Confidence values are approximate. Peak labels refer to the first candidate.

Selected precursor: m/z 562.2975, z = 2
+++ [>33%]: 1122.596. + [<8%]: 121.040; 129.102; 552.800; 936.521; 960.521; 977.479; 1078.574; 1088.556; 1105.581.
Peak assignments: no ion series assigned
Peptide: RSKADVERY
How sure: 0.60

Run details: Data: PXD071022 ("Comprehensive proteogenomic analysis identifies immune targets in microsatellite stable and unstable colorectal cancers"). Sample: Homo sapiens. Sample conditions: material: primary tumor tissue (colon); clinical group: colorectal adenocarcinoma; extract: HLA class I peptides (W6/32 immunoprecipitation). Prep note: protease digestion skipped. MS instrument: Orbitrap Ascend.